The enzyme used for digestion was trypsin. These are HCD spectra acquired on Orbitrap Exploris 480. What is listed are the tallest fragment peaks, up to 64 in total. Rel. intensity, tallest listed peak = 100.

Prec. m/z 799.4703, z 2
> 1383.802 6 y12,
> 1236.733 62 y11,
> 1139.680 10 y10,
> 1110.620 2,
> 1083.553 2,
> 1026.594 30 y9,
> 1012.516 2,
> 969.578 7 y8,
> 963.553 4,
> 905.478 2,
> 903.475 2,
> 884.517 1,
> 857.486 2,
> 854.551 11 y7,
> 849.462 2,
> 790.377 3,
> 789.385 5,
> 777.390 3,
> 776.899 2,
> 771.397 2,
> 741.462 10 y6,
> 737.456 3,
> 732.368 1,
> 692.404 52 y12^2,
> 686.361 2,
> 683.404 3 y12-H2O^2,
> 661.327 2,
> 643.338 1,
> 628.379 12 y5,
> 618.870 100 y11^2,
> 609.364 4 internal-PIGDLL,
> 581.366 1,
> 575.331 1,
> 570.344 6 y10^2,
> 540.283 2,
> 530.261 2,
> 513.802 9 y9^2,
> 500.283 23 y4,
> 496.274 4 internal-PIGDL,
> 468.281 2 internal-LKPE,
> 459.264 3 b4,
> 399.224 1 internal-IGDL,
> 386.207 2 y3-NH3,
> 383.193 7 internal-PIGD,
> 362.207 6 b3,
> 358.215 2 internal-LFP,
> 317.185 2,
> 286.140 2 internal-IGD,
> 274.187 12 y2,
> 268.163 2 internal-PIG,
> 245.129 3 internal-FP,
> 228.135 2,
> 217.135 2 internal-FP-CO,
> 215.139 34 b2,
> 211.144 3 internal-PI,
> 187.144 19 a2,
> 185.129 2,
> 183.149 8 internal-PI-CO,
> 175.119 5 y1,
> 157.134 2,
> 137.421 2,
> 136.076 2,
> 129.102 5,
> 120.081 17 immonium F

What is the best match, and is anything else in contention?
TLFPIGDLLKPEVR, very high

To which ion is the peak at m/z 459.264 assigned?
The annotation at m/z 459.264 is b4, which stands for the first 4 residues (TLFP), charge 1+.

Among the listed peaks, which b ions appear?
b2, b3 and b4.

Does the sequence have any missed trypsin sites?
None.

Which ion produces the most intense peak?
m/z 618.870: y11^2, the last 11 residues (PIGDLLKPEVR), charge 2+.